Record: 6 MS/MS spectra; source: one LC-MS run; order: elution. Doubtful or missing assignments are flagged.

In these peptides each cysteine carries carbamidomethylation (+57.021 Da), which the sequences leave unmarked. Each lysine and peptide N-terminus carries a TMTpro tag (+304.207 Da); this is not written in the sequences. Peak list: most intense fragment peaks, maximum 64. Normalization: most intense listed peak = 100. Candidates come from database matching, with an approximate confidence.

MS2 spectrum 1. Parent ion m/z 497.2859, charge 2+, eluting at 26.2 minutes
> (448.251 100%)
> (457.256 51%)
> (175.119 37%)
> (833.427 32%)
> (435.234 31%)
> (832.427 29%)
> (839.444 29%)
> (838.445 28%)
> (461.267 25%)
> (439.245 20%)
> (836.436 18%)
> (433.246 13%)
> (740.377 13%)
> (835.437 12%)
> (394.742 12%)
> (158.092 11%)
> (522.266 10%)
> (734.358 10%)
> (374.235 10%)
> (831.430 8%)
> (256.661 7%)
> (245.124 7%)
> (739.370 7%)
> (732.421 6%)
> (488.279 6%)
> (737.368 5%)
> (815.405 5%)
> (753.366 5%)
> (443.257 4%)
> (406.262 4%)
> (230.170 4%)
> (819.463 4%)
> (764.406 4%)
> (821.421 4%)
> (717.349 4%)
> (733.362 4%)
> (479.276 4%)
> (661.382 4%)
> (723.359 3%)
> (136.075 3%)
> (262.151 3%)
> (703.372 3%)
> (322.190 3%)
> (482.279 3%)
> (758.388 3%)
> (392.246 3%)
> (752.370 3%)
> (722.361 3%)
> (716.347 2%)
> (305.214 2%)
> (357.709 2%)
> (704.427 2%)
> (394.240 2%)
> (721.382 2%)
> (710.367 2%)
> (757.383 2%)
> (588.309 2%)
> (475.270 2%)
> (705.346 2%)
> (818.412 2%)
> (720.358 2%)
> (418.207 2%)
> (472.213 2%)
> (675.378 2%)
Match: TVSS(-18.01)ASR
Chance of being right: 20%
Lower-ranked matches: TVS(-18.01)SASR (prob. 20%); something else (prob. 60%)
Neutral mass: 992.557 Da
Identified fragments for the leading candidate: 175.119 = y1, 158.092 = y1-17, 245.124 = y5^2, 732.421 = b5, 488.279 = precursor-18^2, 406.262 = b1, 661.382 = b4, 262.151 = y2, 305.214 = whole tag, 704.427 = a5, 588.309 = y6, 472.213 = y5-17

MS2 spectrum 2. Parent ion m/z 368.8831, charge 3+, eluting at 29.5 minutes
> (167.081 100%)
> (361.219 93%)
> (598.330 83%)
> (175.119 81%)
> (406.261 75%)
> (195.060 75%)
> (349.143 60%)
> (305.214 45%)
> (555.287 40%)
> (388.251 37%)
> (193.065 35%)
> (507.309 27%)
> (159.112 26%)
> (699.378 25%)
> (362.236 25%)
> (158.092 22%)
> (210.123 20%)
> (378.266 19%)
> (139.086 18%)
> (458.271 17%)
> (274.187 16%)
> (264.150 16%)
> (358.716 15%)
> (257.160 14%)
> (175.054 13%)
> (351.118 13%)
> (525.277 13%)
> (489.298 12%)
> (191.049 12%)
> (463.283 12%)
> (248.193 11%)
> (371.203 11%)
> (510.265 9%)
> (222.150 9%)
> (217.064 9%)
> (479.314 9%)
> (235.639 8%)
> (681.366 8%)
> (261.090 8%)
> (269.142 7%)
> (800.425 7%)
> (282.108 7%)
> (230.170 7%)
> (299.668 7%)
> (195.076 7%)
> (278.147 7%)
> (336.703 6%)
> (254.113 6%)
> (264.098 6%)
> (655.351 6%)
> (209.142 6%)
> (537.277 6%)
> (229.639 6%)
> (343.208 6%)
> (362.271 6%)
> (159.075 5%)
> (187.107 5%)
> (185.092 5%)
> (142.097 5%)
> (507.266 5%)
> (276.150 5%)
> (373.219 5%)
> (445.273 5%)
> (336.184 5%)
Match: TTAS(-18.01)PSVR
Chance of being right: 90%
Lower-ranked matches: none found
Calculated monoisotopic mass: 1103.6260 Da | Precursor error: +1.4 ppm | Share of listed intensity explained: 58% | Bond coverage: 7 of 7 | Protein: Rab GTPase-activating protein 1 (RABGAP1, Q9Y3P9) | Neutral mass: 1103.627 Da
Identified fragments: 167.081 = int. S(-18.01)P, 361.219 = y3, 598.330 = y6, 175.119 = y1, 406.261 = b1, 305.214 = whole tag, 507.309 = b2, 159.112 = int. SV-28, 699.378 = y7, 158.092 = y1-17, 378.266 = a1, 139.086 = int. S(-18.01)P-28, 458.271 = y4, 274.187 = y2, 264.150 = y5^2, 257.160 = y2-17, 489.298 = b2-18, 510.265 = y5-17, 479.314 = a2, 681.366 = y7-18, 299.668 = y6^2, 254.113 = int. S(-18.01)PS, 229.639 = y4^2, 343.208 = y3-18, 187.107 = int. SV, 185.092 = int. PS

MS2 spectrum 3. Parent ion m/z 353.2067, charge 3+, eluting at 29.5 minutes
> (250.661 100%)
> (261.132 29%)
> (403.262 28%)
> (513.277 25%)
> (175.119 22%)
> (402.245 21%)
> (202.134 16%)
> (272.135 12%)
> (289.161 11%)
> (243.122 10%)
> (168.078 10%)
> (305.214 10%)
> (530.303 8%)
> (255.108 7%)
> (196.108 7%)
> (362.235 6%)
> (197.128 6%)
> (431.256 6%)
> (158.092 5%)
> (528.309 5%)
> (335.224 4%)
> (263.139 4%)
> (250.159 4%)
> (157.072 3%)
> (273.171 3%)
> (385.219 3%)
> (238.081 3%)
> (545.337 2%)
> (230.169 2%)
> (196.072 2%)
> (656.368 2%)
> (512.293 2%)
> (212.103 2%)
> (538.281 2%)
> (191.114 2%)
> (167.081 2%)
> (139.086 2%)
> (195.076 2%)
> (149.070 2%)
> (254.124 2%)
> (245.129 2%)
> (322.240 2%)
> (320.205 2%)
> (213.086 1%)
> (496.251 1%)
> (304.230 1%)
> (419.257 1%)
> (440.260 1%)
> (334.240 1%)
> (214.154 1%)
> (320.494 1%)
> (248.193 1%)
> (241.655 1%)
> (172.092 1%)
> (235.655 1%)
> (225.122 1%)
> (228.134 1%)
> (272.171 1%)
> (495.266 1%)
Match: GS(-18.01)PQINR
Chance of being right: 90%
Lower-ranked matches: none found
Calculated monoisotopic mass: 1056.6001 Da | Precursor error: -1.7 ppm | Share of listed intensity explained: 40% | Bond coverage: 6 of 6 | Protein: Transmembrane and coiled-coil domains protein 1 (TMCC1, O94876) | Neutral mass: 1056.598 Da
Identified fragments: 403.262 = a2, 513.277 = y4-17, 175.119 = y1, 402.245 = y3, 272.135 = y2-17, 289.161 = y2, 305.214 = whole tag, 530.303 = y4, 362.235 = b1, 431.256 = b2, 158.092 = y1-17, 528.309 = b3, 385.219 = y3-17, 656.368 = b4, 512.293 = y4-18, 334.240 = a1

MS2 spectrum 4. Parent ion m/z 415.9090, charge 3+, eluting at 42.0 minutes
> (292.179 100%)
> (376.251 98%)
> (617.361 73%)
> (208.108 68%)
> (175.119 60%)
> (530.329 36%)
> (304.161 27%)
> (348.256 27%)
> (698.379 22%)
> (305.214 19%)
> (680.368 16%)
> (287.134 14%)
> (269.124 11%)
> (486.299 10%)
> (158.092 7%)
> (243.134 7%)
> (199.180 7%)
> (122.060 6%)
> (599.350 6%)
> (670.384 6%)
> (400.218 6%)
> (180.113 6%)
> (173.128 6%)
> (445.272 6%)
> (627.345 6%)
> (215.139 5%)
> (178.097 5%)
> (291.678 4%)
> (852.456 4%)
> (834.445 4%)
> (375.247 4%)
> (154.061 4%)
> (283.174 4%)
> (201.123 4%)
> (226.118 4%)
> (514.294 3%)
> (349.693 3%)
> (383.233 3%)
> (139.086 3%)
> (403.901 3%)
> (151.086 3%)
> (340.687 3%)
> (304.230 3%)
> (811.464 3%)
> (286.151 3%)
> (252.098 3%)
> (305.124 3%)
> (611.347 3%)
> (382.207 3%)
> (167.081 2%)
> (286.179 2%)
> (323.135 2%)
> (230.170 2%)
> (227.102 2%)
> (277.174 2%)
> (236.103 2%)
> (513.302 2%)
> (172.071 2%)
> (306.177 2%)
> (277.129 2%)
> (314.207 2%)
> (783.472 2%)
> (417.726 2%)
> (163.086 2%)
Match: AS(-18.01)SPSLIER
Chance of being right: 65%
Lower-ranked matches: ASS(-18.01)PSLIER (prob. 20%)
Protein: Uncharacterized protein C1orf226 (C1orf226, A1L170) | Neutral mass: 1244.705 Da
Identified fragments for the leading candidate: 376.251 = b1, 617.361 = y5, 175.119 = y1, 530.329 = y4, 304.161 = y2, 348.256 = a1, 698.379 = b5-18, 305.214 = whole tag, 287.134 = y2-17, 158.092 = y1-17, 243.134 = int. IE, 599.350 = y5-18, 400.218 = y3-17, 173.128 = int. SL-28, 445.272 = b2, 215.139 = int. IE-28, 852.456 = y8-18, 201.123 = int. SL, 514.294 = b3-18, 811.464 = b6-18, 286.151 = y2-18, 611.347 = b4-18, 513.302 = y4-17, 314.207 = int. SLI

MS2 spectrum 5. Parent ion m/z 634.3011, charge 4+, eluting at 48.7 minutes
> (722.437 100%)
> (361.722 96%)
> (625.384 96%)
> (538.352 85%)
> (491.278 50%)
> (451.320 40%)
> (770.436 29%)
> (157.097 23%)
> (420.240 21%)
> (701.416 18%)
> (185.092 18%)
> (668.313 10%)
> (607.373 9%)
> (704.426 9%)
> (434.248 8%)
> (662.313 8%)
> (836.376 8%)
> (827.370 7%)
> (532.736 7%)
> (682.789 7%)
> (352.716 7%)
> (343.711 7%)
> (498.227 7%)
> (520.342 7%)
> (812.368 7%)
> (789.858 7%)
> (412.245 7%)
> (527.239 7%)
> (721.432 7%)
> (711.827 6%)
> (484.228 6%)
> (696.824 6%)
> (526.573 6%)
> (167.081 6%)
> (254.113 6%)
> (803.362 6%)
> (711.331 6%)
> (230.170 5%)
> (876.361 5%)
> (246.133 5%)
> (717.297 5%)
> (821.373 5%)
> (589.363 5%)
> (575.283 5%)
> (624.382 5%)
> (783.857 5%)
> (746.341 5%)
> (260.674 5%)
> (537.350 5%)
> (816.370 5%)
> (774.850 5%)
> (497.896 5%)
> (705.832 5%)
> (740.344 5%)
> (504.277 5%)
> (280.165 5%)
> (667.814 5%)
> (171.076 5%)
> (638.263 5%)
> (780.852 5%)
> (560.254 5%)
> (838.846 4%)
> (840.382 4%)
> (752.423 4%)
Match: DAPT(+79.97)S(+79.97)PASVASSSSTPSSK via the M+2 peak
Chance of being right: 25%
Lower-ranked matches: DAPTS(+79.97)PAS(+79.97)VASSSSTPSSK via the M+2 peak (prob. 20%); DAPTS(+79.97)PASVAS(+79.97)SSSTPSSK via the M+2 peak (prob. 10%); DAPTS(+79.97)PASVASS(+79.97)SSTPSSK via the M+2 peak (prob. 5%); something else (prob. 40%)
Neutral mass: 2533.175 Da (M+2 peak)
Identified fragments for the leading candidate: 722.437 = y4, 361.722 = y4^2, 625.384 = y3, 538.352 = y2, 491.278 = b2, 451.320 = y1, 157.097 = int. PS-28, 420.240 = b1, 185.092 = int. PS, 607.373 = y3-18, 704.426 = y4-18, 352.716 = y4-18^2, 520.342 = y2-18, 412.245 = y5^2, 167.081 = int. PS-18, 260.674 = y2-18^2

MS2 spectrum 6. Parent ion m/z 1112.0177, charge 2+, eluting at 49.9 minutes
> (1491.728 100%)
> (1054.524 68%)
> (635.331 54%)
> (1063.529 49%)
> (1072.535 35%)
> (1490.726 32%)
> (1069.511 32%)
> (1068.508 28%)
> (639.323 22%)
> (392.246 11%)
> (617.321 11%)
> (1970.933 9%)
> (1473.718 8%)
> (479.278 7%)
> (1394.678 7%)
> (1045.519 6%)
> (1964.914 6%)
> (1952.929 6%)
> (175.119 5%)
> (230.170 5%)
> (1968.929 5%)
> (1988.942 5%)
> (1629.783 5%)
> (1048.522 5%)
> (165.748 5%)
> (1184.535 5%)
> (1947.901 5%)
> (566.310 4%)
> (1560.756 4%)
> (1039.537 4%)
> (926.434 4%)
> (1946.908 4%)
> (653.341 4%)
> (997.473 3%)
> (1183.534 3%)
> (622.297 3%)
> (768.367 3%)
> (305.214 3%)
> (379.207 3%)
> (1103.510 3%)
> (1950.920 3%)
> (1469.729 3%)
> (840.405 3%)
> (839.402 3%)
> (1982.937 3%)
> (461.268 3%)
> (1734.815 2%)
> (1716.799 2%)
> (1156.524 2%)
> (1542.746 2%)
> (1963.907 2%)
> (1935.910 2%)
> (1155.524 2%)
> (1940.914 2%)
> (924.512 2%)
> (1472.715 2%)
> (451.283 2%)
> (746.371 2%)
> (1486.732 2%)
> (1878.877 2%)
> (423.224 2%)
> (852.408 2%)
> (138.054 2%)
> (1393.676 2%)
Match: SSSS(+79.97)PPIDAASAEPYGFR
Chance of being right: 99%
Lower-ranked matches: none found
Calculated monoisotopic mass: 2222.0217 Da | Precursor error: -0.4 ppm | Share of listed intensity explained: 38% | Bond coverage: 14 of 17 | Protein: Microtubule-associated protein 1B (MAP1B, P46821) | Neutral mass: 2222.021 Da
Identified fragments: 635.331 = b4-98, 1490.726 = y14, 1069.511 = y10 isotope, 1068.508 = y10, 639.323 = y5, 392.246 = b1, 479.278 = b2, 175.119 = y1, 566.310 = b3, 926.434 = y8, 997.473 = y9, 1183.534 = y11, 622.297 = y5-17, 768.367 = y6, 305.214 = whole tag, 379.207 = y3, 1103.510 = precursor-17^2, 840.405 = y7 isotope, 839.402 = y7, 461.268 = b2-18, 1156.524 = b8 isotope, 1155.524 = b8, 1472.715 = y14-18, 451.283 = a2, 1486.732 = b13-98, 423.224 = int. PPID, 1393.676 = y13

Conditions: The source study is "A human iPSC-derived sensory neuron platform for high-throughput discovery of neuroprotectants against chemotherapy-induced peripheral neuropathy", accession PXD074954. The sample material stems from Homo sapiens. Recorded for this sample: run type: fraction series; extract: Fe-NTA phosphopeptide enrichment; fraction: 8. Proteins were digested with trypsin. Fragment spectra were generated by HCD and measured on Orbitrap Ascend.